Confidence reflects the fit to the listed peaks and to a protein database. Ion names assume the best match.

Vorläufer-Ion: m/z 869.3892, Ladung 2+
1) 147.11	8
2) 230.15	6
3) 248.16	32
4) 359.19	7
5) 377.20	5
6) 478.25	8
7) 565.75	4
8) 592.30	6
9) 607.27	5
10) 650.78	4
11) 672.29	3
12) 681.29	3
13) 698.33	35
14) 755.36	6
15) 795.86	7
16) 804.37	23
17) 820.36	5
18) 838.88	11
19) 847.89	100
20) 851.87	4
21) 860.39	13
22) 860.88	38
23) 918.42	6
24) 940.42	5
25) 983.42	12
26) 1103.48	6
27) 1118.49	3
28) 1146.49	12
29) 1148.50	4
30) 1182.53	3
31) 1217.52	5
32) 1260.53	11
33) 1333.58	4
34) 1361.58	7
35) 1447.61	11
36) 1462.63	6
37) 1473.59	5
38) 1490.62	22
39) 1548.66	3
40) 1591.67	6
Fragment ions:
ion	m/z
y1 +K	147.11
y2 +T	248.16
y3 +E	377.20
y4 +T	478.25
y5 +N	592.30
y6 +Y	755.36
y7 +Y	918.42
y9 +TY	1182.53
y11(2+) +GR	698.33
y13(2+) +PD	804.37
b7	820.36
b8 +Y	983.42
b9 +Y	1146.49
b10 +N	1260.53
b11 +T	1361.58
b11(2+)	681.29
b12 +E	1490.62
b13 +T	1591.67
y2-H2O	230.15
y3-H2O	359.19
y13-NH3(2+)	795.86
b11-H2O(2+)	672.29
b12-NH3	1473.59
a9	1118.49
a11	1333.58
a12	1462.63
prec-H2O(2+)	860.39
prec-NH3(2+)	860.88
Peptide candidates:
#1 [+43.0058]-SPDGRTYYYNTETK (fairly high, 90%)
Modifications: carbamylation on the N-terminus
Calculated mass: 1736.7642 Da
Backbone bonds with an ion: 10 of 13
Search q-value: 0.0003
Measured neutral mass: 1736.764 Da

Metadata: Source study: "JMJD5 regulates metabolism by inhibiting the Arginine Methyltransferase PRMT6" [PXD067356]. The study's record names Homo sapiens and Mus musculus. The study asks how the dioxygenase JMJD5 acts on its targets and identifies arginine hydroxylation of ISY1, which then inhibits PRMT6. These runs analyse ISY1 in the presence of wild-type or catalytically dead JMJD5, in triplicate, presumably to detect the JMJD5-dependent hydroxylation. Conditions of this sample: genotype: JMJD5 wild type. Proteins were cut into peptides with trypsin. MS/MS on Orbitrap Fusion Lumos, fragmentation by HCD.